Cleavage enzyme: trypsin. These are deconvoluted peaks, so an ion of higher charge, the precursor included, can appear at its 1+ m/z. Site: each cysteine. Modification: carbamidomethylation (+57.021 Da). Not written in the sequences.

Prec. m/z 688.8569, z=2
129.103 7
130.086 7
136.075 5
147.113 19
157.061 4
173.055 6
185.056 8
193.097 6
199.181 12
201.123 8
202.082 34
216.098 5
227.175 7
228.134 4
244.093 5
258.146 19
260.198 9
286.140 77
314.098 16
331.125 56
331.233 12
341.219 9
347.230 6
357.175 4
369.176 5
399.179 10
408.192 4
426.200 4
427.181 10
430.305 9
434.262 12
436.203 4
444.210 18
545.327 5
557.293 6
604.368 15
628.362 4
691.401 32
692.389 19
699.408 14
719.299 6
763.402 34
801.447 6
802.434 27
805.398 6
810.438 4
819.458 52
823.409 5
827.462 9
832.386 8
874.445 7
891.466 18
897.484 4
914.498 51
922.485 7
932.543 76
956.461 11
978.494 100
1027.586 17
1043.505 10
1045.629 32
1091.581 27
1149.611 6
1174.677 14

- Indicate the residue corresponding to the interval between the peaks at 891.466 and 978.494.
  Taking the difference yields 87.028, in agreement with serine (S), residue mass 87.032.

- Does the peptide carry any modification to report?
  Yes; oxidation on M8.

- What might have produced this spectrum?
  DGLLSQAM[+15.9949]DVAIK
ID confidence: secure

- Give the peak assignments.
  * 129.103 = y1-H2O
* 130.086 = y1-NH3
* 147.113 = y1
* 173.055 = b2
* 258.146 = a3
* 260.198 = y2
* 286.140 = b3
* 331.233 = y3
* 430.305 = y4
* 545.327 = y5
* 699.408 = y7-CH4SO
* 763.402 = y7
* 827.462 = y8-CH4SO
* 832.386 = b8
* 874.445 = y8-NH3
* 891.466 = y8
* 914.498 = y9-CH4SO
* 978.494 = y9
* 1027.586 = y10-CH4SO
* 1091.581 = y10

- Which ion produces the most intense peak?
  The signal at m/z 978.494 corresponds to y9, namely the last 9 residues (SQAMDVAIK), charge 1+.